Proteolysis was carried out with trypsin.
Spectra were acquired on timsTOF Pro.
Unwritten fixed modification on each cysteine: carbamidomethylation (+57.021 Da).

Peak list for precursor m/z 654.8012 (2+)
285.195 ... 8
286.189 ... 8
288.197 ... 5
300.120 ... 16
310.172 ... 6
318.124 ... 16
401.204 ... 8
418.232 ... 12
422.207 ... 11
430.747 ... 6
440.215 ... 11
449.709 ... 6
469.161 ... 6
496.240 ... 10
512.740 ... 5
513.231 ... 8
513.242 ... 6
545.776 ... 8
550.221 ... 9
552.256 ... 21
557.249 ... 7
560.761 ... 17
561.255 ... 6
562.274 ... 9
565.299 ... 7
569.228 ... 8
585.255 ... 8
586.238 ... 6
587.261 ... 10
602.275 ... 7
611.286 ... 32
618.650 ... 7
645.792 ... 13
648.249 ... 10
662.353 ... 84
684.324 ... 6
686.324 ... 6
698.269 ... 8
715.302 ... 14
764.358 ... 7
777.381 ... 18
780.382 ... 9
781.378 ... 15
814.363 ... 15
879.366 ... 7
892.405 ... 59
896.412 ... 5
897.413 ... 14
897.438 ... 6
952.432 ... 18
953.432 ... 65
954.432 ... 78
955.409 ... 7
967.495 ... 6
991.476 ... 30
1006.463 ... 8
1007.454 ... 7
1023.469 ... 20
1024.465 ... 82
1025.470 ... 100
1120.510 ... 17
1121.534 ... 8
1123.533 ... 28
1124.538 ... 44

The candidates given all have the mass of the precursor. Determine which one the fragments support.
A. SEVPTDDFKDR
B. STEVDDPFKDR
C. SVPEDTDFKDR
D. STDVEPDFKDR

Result: B, STEVDDPFKDR.

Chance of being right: 0.99
Peak identities:
300.120 b3-H2O
318.124 b3
401.204 y3-NH3
418.232 y3
496.240 y8++
552.256 y9-NH3++
560.761 y9++
565.299 y4
602.275 y10-H2O++
611.286 y10++
645.792 precursor-H2O++
662.353 y5
777.381 y6
892.405 y7
991.476 y8
1120.510 y9